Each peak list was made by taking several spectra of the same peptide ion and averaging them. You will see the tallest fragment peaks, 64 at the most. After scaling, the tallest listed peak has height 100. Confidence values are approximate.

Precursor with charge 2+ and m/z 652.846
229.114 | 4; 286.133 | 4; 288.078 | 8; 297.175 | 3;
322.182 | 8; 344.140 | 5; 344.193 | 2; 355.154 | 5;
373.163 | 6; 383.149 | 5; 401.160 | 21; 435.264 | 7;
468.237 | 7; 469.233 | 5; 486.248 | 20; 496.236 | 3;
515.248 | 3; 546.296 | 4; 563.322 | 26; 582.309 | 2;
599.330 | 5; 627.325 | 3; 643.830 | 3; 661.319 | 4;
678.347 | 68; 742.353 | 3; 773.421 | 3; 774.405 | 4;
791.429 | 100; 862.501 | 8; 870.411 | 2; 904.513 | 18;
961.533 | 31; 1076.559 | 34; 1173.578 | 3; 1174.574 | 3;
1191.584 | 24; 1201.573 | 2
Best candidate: LDDGLLDQIFR
P(correct): 0.99
Modified residues: none; Elemental formula: C58H93N15O19; Backbone bonds with an ion: 9 of 10; Residues whose order the peaks leave open: F10-R11
Ions assigned:
791.429: y6
678.347: y5
1076.559: y9
961.533: y8
563.322: y4
1191.584: y10
401.160: b4
904.513: y7
322.182: y2
288.078: int(DDG)
435.264: y3
373.163: a4
344.140: b3
599.330: a6
383.149: b4-H2O
546.296: y4-NH3
229.114: b2
774.405: y6-NH3
661.319: y5-NH3
286.133: int(DGL)
496.236: b5-H2O
1174.574: y10-H2O isotope
643.830: p-H2O++
627.325: b6
1173.578: y10-H2O
773.421: y6-H2O
742.353: b7
870.411: b8

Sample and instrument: The sample was taken from Zea mays. Which fragmentation method? CID.